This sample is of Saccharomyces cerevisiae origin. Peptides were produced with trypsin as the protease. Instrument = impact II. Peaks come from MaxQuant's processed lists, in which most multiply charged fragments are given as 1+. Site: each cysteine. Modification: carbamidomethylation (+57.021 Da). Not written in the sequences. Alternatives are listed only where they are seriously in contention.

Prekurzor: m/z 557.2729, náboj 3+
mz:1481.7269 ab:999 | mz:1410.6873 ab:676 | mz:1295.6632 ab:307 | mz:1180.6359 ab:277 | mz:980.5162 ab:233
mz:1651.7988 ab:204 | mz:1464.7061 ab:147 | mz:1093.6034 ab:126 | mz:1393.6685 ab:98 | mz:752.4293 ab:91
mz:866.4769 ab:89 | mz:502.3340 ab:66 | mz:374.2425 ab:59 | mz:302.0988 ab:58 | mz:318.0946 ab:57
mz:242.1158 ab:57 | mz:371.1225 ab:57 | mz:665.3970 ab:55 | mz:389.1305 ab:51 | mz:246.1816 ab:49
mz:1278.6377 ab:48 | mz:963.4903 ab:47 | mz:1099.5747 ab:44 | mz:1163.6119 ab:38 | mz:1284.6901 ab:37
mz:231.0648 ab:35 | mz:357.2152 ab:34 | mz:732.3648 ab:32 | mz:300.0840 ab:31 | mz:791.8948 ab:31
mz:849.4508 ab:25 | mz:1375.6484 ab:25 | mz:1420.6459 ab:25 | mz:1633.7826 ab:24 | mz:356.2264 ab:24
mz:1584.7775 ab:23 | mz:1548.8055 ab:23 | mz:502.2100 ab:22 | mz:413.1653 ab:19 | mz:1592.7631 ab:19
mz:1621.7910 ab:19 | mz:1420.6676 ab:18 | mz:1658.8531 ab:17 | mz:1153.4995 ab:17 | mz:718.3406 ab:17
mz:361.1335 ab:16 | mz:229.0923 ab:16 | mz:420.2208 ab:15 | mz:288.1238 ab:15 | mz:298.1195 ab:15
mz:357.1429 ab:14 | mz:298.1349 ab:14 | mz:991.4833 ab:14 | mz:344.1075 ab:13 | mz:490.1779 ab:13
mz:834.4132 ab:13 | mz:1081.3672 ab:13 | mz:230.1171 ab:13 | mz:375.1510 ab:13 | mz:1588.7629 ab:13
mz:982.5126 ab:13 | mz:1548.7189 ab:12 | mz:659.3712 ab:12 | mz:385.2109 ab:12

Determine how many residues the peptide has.
Residue count: 15.

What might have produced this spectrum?
STADDSLNNSYKQVK
Estimated confidence: high, 99%

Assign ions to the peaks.
y2 +VK	246.1816
y3 +Q	374.2425
y4 +K	502.3340
y5 +Y	665.3970
y6 +S	752.4293
y7 +N	866.4769
y8 +N	980.5162
y9 +L	1093.6034
y10 +S	1180.6359
y11 +D	1295.6632
y12 +D	1410.6873
y13 +A	1481.7269
y14^2 +T	791.8948
b4	375.1510
b5 +D	490.1779
y3-NH3	357.2152
y7-NH3	849.4508
y8-NH3	963.4903
y10-NH3	1163.6119
y11-NH3	1278.6377
y12-NH3	1393.6685
y13-NH3	1464.7061
y13-H2O^2	732.3648
b3-H2O	242.1158
b4-H2O	357.1429
int NN	229.0923
int DDS-H2O	300.0840
int ADD	302.0988
int DDS	318.0946
int ADDS	389.1305

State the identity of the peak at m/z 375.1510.
The ion observed at m/z 375.1510 is b4. It represents the first 4 residues (STAD), charge 1+.

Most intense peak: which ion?
m/z 1481.7269 = y13; the last 13 residues (ADDSLNNSYKQVK), charge 1+.

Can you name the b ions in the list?
b4 and b5.

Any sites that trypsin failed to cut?
1, located after K12.